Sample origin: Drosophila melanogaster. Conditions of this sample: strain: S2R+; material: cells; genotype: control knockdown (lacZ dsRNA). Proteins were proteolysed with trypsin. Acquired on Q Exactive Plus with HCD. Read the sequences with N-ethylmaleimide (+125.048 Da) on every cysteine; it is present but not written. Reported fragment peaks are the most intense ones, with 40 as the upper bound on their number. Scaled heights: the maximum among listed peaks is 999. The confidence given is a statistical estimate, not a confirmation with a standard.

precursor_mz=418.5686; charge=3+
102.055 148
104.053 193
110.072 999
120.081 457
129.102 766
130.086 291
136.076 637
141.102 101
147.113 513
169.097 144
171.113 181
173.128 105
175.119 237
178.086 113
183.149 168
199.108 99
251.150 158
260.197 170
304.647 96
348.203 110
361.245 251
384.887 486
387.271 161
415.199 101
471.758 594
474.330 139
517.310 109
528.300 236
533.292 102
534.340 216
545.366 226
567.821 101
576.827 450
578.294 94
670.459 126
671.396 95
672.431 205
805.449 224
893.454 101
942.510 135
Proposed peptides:
- TPLHEMALTIK | very strong
Calculated mass: 1252.6849 Da
Backbone bonds with an ion: 10 of 10
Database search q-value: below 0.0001
Protein match: Dosage compensation regulator mle (mle, P24785)
Measured neutral mass: 1252.684 Da
Residues the ladder does not order: none
Explained peaks:
102.055 148 Imm-E
104.053 193 Imm-M
110.072 999 Imm-H
120.081 457 unknown
129.102 766 y1-H2O
130.086 291 y1-NH3
136.076 637 unknown
141.102 101 unknown
147.113 513 y1
169.097 144 unknown
171.113 181 a2
173.128 105 unknown
175.119 237 unknown
178.086 113 unknown
183.149 168 unknown
199.108 99 b2
251.150 158 internal-LH
260.197 170 y2
304.647 96 unknown
348.203 110 internal-PLH
361.245 251 y3
384.887 486 y10^3
387.271 161 unknown
415.199 101 unknown
471.758 594 y8^2
474.330 139 y4
517.310 109 unknown
528.300 236 y9^2
533.292 102 unknown
534.340 216 unknown
545.366 226 y5
567.821 101 y10-H2O^2
576.827 450 y10^2
578.294 94 b5
670.459 126 unknown
671.396 95 unknown
672.431 205 unknown
805.449 224 y7
893.454 101 b8
942.510 135 y8